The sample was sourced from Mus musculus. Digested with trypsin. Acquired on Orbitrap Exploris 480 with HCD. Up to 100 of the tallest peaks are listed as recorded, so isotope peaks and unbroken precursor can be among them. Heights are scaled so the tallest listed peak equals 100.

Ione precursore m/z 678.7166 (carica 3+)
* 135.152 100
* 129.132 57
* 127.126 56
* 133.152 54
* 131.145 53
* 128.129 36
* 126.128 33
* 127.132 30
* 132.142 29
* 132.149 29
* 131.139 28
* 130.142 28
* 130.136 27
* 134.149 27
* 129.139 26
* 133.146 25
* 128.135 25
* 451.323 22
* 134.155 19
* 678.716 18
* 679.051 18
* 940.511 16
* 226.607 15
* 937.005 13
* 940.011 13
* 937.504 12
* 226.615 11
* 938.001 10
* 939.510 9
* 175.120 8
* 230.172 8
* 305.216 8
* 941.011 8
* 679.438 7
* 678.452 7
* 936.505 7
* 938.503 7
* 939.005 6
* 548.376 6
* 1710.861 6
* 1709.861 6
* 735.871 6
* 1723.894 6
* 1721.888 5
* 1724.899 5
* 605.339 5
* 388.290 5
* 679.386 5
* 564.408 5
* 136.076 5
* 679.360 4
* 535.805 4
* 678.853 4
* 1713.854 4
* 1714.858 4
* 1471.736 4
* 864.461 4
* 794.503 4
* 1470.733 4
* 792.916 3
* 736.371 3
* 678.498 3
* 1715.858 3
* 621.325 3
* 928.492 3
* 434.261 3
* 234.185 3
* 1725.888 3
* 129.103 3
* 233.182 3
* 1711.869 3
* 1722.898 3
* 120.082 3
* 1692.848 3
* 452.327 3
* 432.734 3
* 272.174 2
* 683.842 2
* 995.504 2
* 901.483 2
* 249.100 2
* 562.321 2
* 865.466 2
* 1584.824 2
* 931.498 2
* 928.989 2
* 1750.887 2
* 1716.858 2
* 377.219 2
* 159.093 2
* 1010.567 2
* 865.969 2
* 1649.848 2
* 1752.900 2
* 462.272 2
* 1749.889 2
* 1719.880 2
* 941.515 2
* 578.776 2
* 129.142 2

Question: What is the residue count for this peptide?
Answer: Number of residues: 11.

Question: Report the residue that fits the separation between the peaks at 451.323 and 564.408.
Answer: Gap of 113.085 observed, consistent with residue mass 113.084 for leucine or isoleucine (L/I).

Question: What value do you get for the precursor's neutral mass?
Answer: Take the m/z, subtract 1.00728, multiply what remains by 3, and you get 2033.128 Da.

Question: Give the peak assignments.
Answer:
451.323  y(1)
564.408  y(2)
794.503  y(4)
462.272  y(5)²⁺
434.261  b(1)
377.219  b(3)²⁺
1470.733  b(9)
735.871  b(9)²⁺
864.461  b(4)-NH3
432.734  b(4)-NH3²⁺
995.504  b(5)-NH3
678.716  parent³⁺
136.076  Y immonium
305.216  tag ion
126.128  tag reporter
127.126  tag reporter
127.132  tag reporter
128.129  tag reporter
128.135  tag reporter
129.132  tag reporter
129.139  tag reporter
129.142  tag reporter
130.136  tag reporter
130.142  tag reporter
131.139  tag reporter
131.145  tag reporter
132.142  tag reporter
132.149  tag reporter
133.146  tag reporter
133.152  tag reporter
134.149  tag reporter
134.155  tag reporter
135.152  tag reporter
452.327  y(1)+i
679.051  parent³⁺+i
679.386  parent³⁺+2i
736.371  b(9)²⁺+i
865.466  b(4)-NH3+i
1471.736  b(9)+i

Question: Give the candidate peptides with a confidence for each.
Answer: [TMTpro]-EYRQMVETELK[TMTpro]
Confidence: high
Other possibilities: n/a

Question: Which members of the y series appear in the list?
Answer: y1, y2, y4 and y5.

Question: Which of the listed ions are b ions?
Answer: b1, b3 and b9.